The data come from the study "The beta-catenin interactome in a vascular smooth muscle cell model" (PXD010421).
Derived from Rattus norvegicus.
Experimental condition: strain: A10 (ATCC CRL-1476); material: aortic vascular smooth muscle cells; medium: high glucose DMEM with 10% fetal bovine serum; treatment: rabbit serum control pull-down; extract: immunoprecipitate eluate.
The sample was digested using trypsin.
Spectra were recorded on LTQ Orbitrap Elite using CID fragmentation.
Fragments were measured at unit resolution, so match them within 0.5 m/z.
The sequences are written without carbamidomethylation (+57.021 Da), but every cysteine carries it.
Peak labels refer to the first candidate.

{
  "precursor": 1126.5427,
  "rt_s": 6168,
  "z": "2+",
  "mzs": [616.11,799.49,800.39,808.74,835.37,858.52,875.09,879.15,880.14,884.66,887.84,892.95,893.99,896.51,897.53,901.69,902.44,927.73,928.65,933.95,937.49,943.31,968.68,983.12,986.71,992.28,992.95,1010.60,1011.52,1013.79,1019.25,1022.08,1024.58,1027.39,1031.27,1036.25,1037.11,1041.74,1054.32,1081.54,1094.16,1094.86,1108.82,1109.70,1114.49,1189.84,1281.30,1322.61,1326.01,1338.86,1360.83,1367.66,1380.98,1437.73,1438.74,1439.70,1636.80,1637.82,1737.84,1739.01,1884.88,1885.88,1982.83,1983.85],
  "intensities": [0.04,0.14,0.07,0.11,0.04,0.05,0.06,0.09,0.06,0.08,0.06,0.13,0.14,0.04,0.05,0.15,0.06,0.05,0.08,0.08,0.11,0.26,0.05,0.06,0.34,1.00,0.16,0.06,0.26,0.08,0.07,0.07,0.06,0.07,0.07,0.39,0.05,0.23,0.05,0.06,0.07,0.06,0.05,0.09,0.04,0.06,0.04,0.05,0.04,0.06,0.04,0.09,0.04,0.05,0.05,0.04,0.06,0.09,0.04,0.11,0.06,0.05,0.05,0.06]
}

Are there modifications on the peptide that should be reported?
Negative.

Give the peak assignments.
616.11 y4, 858.52 b9, 937.49 b10-H2O, 943.31 y15^2 or b17^2, 992.28 y16^2, 1036.25 b18^2, 1041.74 y17^2, 1636.80 b15, 1737.84 b16, 1884.88 b17, 1982.83 y16, 1983.85 y16 isotope

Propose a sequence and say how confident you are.
  AVVPGPAEHPLQYNYTFWY (almost certain)

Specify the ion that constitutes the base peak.
m/z 992.28 is y16^2: the last 16 residues (PGPAEHPLQYNYTFWY), charge 2+.

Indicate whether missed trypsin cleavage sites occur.
No site was missed.

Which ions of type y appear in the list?
y4, y16 and y17.